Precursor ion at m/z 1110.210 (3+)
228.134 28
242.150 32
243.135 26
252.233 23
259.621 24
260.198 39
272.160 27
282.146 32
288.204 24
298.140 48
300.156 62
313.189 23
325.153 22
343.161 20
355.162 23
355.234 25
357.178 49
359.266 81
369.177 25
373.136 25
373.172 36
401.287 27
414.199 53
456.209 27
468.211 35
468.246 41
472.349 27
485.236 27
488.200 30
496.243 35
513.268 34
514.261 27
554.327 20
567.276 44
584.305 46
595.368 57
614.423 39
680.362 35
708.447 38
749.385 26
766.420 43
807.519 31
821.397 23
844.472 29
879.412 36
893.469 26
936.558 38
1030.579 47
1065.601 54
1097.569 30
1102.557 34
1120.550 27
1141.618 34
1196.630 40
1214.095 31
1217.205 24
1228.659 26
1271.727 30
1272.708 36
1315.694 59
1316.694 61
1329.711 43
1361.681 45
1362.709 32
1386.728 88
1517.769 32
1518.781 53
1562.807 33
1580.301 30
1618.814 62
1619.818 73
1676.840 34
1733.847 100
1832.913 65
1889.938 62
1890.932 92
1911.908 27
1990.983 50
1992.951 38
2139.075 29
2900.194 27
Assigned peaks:
288.204 → y2
401.287 → y3
595.368 → y4
708.447 → y5
807.519 → y6
936.558 → y7
1065.601 → y8
1228.659 → y9
1315.694 → y10
1386.728 → y11
1517.769 → y12
1618.814 → y13
1733.847 → y14
1832.913 → y15
1889.938 → y16
1990.983 → y17
1214.095 → y21++
300.156 → b3
282.146 → b3-H2O
468.246 → b5-H2O
272.160 → a3
373.172 → int. TGVD
1316.694 → y10 M+1
1518.781 → y12 M+1
1619.818 → y13 M+1
1890.932 → y16 M+1
Best hit: GIEVSSSELGMTFTGVDTMASYEEVLH[Carbamidomethyl]LLR (0.90)
Organism: Homo sapiens
Order not fixed by the main ion series: G1-E3, V4-L9, G10-F13, L29-R30

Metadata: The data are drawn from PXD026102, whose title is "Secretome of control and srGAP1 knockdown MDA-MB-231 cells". The sample was prepared from Homo sapiens. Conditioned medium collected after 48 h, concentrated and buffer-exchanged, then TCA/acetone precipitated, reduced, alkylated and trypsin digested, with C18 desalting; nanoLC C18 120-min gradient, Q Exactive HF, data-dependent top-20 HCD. Proteins were cut into peptides with trypsin. Tandem mass spectra were obtained on Q Exactive HF.